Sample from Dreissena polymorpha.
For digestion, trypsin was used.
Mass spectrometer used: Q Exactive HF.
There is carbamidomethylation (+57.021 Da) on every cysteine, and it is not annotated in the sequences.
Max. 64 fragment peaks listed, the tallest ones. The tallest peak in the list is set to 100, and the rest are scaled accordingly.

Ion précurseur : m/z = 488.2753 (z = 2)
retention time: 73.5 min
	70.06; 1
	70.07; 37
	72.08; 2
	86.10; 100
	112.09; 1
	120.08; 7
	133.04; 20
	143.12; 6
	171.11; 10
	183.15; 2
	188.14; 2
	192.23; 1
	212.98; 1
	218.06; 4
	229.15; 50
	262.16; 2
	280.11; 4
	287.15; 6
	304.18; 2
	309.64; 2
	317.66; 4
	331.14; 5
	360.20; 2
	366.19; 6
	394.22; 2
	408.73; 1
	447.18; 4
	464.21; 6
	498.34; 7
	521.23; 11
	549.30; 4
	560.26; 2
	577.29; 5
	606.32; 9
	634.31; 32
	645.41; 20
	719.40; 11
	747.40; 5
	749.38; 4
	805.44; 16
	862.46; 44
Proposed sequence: LGCFRIPI - likely or IGCFRIPL - long shot
Mass alone cannot separate the I and L versions.
Observed mass: 974.536 Da
Matched peaks, assuming the first: y_2 229.15 | y_4 498.34 | y_5 645.41 | y_6 805.44 | y_7 862.46 | b_2 171.11 | b_3 331.14 | b_5 634.31 | b_5(2+) 317.66 | b_6 747.40 | a_2 143.12 | a_5 606.32 | a_6 719.40 | internal GC 218.06 | internal FR 304.18 | internal CFR 464.21 | internal GCFR 521.23 | internal CFRI 577.29 | imm P 70.07 | imm L/I 86.10 | imm R-17 112.09 | imm F 120.08 | imm C(cam) 133.04